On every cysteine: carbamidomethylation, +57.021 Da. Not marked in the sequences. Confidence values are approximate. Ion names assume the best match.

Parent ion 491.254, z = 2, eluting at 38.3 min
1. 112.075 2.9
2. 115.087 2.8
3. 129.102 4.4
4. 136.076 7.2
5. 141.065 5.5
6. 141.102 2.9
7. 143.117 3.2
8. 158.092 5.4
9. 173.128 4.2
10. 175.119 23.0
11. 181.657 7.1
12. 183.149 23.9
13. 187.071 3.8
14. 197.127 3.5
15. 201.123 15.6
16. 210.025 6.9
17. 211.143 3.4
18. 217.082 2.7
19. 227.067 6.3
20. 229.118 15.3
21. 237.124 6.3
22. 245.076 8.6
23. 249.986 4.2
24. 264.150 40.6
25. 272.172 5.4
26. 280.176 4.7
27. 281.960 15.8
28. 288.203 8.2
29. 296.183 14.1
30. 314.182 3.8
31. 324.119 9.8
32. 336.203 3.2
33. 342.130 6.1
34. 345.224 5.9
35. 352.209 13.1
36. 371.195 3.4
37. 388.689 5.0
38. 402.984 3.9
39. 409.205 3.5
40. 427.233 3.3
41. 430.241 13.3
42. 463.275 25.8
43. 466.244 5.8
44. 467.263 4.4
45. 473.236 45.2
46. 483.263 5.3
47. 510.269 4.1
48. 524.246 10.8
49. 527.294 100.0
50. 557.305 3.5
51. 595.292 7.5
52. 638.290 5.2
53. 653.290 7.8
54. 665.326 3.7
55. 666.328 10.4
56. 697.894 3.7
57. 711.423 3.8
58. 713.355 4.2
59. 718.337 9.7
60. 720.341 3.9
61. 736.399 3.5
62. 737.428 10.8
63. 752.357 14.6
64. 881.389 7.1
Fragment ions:
* 175.119 = y1 +R
* 430.241 = y4 +PSA
* 527.294 = y5 +P
* 264.150 = y5^2
* 737.428 = y7 +PI
* 245.076 = b2 +ED
* 342.130 = b3 +P
* 158.092 = y1-NH3
* 510.269 = y5-NH3
* 227.067 = b2-H2O
* 324.119 = b3-H2O
* 718.337 = b7-H2O
* 217.082 = a2
Best candidate: EDPIPPSAR, 0.99
Mods: none; Intensity explained: 38%; Cleavages seen: 5 of 8; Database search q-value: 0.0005; Protein: Serine/threonine-protein kinase PknB (pknB, P9WI81); Location: 231-239; Observed mass: 980.493 Da; Residues the ladder does not order: E1-D2, P6-A8

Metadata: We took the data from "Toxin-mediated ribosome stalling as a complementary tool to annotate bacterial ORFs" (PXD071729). The sample is from Mycobacterium tuberculosis H37Rv. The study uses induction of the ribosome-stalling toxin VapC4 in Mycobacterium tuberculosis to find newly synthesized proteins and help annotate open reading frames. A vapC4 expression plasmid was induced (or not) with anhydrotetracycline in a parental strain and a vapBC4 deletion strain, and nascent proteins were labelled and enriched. Protease used: trypsin. Measurements were performed with Orbitrap Eclipse as the instrument.